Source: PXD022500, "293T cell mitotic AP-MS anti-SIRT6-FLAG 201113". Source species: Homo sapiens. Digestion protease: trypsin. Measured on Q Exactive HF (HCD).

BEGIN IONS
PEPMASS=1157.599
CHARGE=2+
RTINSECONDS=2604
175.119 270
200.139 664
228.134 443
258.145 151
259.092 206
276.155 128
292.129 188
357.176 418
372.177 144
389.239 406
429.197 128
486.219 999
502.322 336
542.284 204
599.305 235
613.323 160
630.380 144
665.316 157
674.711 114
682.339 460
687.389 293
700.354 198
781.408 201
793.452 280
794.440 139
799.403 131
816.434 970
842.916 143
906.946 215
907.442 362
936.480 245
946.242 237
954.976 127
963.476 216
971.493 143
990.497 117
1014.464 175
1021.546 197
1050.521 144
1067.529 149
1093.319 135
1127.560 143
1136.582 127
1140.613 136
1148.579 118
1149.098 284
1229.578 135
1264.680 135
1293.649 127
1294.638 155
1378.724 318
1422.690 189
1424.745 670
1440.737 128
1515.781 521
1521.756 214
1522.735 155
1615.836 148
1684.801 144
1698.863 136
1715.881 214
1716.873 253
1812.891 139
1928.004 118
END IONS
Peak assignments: a2 (200.139); b2 (228.134); y2-H2O (258.145); int EE (259.092); y2 (276.155); int YQ (292.129); b3 (357.176); int LEE (372.177); y3 (389.239); b4 (486.219); y4 (502.322); b5 (599.305); y5 (630.380); b6-H2O (682.339); b6 (700.354); b7-H2O (781.408); y6 (793.452); y13-NH3^2 (799.403); b14^2 (842.916); b15^2 (906.946); b15^2 13C (907.442); b8 (936.480); b16-NH3^2 (954.976); b16^2 (963.476); y8 (1021.546); b9 (1050.521); y9 (1136.582); parent-H2O^2 (1148.579); parent-NH3^2 (1149.098); y10 (1264.680); b11 (1293.649); y11 (1378.724); b12 (1422.690); y12 (1515.781); b13 (1521.756); b14 (1684.801); y14-NH3 (1698.863); y14 (1715.881); y14 13C (1716.873); b15 (1812.891)
ID: [+57.0215]-GLEEITVHNKDEVYQILEK
ID confidence: 75%
Neutral mass: 2313.183 Da